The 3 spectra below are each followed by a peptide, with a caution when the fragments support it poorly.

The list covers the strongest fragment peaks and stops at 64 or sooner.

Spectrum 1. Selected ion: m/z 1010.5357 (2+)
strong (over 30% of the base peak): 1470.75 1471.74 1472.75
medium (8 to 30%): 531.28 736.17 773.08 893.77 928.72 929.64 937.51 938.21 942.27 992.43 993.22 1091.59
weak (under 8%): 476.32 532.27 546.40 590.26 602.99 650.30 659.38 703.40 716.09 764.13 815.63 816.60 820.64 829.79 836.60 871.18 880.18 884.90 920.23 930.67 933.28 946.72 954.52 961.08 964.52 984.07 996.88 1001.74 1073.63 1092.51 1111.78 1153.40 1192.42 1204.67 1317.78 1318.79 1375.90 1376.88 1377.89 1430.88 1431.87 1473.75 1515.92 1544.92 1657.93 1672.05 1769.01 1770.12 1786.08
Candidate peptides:
* HPNRPTC[Carbamidomethyl]LDIILNITDK: 0.99
Formula: C87H146N26O27S
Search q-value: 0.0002
Assignments:
476.32: y4
590.26: y5
773.08: b13++
816.60: y7
836.60: y14++
893.77: y15++
928.72: b16-H2O++
929.64: y8
930.67: y8 M+1
937.51: b16++
942.27: y16++
1001.74: p-H2O++
1073.63: b9-H2O
1091.59: b9
1092.51: b9 M+1
1204.67: b10
1430.88: b12
1431.87: b12 M+1
1515.92: y13
1544.92: b13
1657.93: b14
1672.05: y14
1769.01: y15-NH3
1770.12: y15-NH3 M+1
1786.08: y15

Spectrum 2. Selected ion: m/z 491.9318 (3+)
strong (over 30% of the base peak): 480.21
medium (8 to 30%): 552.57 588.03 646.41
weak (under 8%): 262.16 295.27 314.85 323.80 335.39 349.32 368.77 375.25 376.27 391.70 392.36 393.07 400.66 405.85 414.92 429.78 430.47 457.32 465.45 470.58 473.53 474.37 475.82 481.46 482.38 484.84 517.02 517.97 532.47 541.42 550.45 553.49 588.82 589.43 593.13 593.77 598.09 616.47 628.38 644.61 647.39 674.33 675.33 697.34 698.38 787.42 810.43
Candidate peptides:
* EGGREWLGTILSR: 0.99
Formula: C64H104N20O20
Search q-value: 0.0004
Assignments:
262.16: y2
375.25: y3
376.27: y3 M+1
414.92: b7++
473.53: y8++
589.43: y5
646.41: y6
647.39: y6 M+1
697.34: b6-H2O
698.38: b6-H2O M+1

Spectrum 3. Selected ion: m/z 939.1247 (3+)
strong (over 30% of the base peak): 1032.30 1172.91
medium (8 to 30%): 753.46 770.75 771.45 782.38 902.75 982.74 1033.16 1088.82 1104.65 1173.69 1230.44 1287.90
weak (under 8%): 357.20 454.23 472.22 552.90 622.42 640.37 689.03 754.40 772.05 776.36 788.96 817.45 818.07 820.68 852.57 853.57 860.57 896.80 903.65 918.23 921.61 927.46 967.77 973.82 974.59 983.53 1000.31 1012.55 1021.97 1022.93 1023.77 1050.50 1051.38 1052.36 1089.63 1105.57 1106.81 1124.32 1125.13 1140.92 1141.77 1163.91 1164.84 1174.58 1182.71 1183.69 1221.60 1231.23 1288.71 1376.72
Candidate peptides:
* AGLDDPAIVC[Carbamidomethyl]GIGSINGTPFMM[Oxidation]IGHQK: 0.50
* AGLDDPAIVC[Carbamidomethyl]GIGSINGTPFM[Oxidation]MIGHQK: 0.50
Localization is not certain.
Assignments, assuming the first:
357.20: b4
454.23: b5-H2O
472.22: b5
622.42: b7-H2O
640.37: b7
753.46: b8
754.40: b8 M+1
782.38: y22+++
788.96: y14++
817.45: y15++
852.57: b9
853.57: b9 M+1
860.57: y7
902.75: y17++
982.74: y18++
1012.55: b10
1032.30: y19++
1088.82: y20++
1104.65: y9
1105.57: y9 M+1
1124.32: y21++
1172.91: y22++
1182.71: b12
1183.69: b12 M+1
1230.44: y23++
1287.90: y24++
1376.72: y12

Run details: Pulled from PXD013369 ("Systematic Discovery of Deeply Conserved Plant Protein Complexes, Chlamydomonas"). The sample originates from Chlamydomonas reinhardtii. Co-fractionation mass spectrometry (CF-MS) of Chlamydomonas reinhardtii native protein extracts, used to find conserved plant protein complexes. Whole-organism extract of strain UTEX 90 was separated by size exclusion and by ion exchange chromatography. An attempted nuclear extract of the cell-wall-less strain UTEX 2337 was separated by size exclusion. Each fraction was analysed by LC-MS/MS. The sample: run type: fraction series; strain: UTEX 2337 (cell wall-less); material: whole cells; extract: nuclear extract (CelLytic PN kit); method: size exclusion fractionation (BioSep-SEC-s4000), Orbitrap Fusion; fraction: 27. The digesting enzyme was trypsin. Low-resolution MS/MS; allow 0.5 m/z on fragment masses.